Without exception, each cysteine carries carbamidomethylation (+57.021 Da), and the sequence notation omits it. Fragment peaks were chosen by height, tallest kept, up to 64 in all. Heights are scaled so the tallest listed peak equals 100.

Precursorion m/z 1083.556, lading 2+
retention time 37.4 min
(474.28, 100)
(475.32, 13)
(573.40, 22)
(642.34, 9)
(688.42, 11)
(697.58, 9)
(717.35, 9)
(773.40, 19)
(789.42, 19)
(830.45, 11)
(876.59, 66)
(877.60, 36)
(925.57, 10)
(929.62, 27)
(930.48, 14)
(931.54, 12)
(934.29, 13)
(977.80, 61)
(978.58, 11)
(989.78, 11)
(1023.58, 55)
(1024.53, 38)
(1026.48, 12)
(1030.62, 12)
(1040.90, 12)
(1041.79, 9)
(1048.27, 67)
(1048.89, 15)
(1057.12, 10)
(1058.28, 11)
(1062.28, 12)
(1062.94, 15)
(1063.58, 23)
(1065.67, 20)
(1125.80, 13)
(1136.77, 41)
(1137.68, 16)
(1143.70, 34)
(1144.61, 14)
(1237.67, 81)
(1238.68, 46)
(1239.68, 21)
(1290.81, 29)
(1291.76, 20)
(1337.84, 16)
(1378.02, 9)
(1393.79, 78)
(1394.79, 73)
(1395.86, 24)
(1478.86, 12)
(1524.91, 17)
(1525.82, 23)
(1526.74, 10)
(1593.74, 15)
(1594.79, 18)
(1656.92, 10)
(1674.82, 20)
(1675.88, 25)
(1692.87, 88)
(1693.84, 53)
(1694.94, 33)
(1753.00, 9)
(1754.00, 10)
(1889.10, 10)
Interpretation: VISGGPMMGVTLFSTDVPVMK (firm)
Intensity explained: 73%
Bonds covered: 15 of 20
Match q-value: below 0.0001
Measured neutral mass: 2165.097 Da
Fragment ions: 474.28 y4+ | 475.32 y4+ isotope | 573.40 y5+ | 642.34 b7+ | 688.42 y6+ | 697.58 y13++ | 773.40 b8+ | 789.42 y7+ | 830.45 b9+ | 876.59 y8+ | 877.60 y8+ isotope | 929.62 b10+ | 930.48 b10+ isotope | 934.29 y18++ | 977.80 y19++ | 1023.58 y9+ | 1024.53 y9+ isotope | 1030.62 b11+ | 1136.77 y10+ | 1137.68 y10+ isotope | 1143.70 b12+ | 1144.61 b12+ isotope | 1237.67 y11+ | 1238.68 y11+ isotope | 1290.81 b13+ | 1291.76 b13+ isotope | 1393.79 y13+ | 1394.79 y13+ isotope | 1478.86 b15+ | 1524.91 y14+ | 1593.74 b16+ | 1594.79 b16+ isotope | 1674.82 b17-H2O+ | 1692.87 b17+ | 1693.84 b17+ isotope | 1753.00 y16+ | 1754.00 y16+ isotope | 1889.10 b19+

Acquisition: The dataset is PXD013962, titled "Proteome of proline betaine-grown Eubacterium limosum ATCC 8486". The sample was obtained from Eubacterium limosum. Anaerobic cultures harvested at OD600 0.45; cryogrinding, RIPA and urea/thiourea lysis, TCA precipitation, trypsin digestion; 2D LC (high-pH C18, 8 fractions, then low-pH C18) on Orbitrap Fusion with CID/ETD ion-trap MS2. The sample: strain: ATCC 8486; material: cells; medium: defined medium with 50 mM proline betaine; treatment: growth substrate proline betaine. Enzyme used for proteolysis: trypsin. Mass spectrometer used: Orbitrap Fusion. Fragments were measured at unit resolution, so match them within 0.5 m/z.